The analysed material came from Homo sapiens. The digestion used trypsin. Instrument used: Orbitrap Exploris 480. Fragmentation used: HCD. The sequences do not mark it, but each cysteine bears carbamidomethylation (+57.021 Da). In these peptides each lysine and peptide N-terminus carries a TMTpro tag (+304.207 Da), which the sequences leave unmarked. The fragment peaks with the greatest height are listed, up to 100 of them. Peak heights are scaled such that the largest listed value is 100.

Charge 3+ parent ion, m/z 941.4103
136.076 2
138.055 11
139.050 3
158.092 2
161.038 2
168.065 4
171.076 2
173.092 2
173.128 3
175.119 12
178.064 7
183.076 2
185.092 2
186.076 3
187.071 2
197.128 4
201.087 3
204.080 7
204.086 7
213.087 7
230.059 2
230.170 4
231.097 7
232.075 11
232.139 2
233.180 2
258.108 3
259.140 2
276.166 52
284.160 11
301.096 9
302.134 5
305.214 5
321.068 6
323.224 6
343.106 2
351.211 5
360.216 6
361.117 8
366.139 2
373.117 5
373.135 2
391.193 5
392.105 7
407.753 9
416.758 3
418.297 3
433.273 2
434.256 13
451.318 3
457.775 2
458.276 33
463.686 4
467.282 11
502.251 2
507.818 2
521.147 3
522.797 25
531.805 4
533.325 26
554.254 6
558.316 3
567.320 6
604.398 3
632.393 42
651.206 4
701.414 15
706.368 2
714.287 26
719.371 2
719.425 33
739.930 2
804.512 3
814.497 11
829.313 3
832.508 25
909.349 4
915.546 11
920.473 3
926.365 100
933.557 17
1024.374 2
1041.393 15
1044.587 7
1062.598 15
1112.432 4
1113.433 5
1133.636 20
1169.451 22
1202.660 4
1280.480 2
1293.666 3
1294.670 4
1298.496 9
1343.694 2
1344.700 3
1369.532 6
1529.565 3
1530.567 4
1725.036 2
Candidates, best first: {"EVVSLTEACCAEGADPDCYDTR": "99%"}
Modified residues: only the fixed ones
Molecular formula: C108[13C]7H181N29[15N]2O45S3
Precursor mass error: -2.6 ppm
Matched intensity: 74%
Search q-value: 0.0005
From protein: Vitamin D-binding protein (GC, P02774)
Protein positions: 66-87
Taxon: Homo sapiens
Order taken from the database: none
Peak annotations: 926.365 y7, 276.166 y2, 632.393 b3, 719.425 b4, 714.287 y5, 533.325 b2, 832.508 b5, 1169.451 y10, 1133.636 b8, 933.557 b6, 701.414 b4-H2O, 1062.598 b7, 1041.393 y8, 434.256 b1, 175.119 y1, 232.075 int AC, 814.497 b5-H2O, 915.546 b6-H2O, 1298.496 y11, 361.117 int EAC, 231.097 int TE, 204.080 int AC-CO, 213.087 int DP, 392.105 int ACC, 1044.587 b7-H2O, 321.068 int CC, 1369.532 y12, 554.254 y4, 391.193 y3, 373.117 int PDC, 302.134 int TEA, 1113.433 y9 isotope, 305.214 cleaved tag, 1112.432 y9, 1294.670 b9 isotope, 651.206 int PDCYD, 1530.567 y13 isotope, 463.686 y7++, 829.313 y6, 1293.666 b9, 201.087 int EA, 604.398 a3, 1529.565 y13, 521.147 int EACC, 804.512 a5, 258.108 int AEG, 185.092 int DP-CO, 173.092 int EA-CO, 1280.480 y11-H2O, 373.135 int EGAD, 1024.374 y8-NH3, 259.140 y2-NH3, 187.071 int EG, 183.076 int EA-H2O, 136.076 Y immonium, 343.106 int EAC-H2O, 158.092 y1-NH3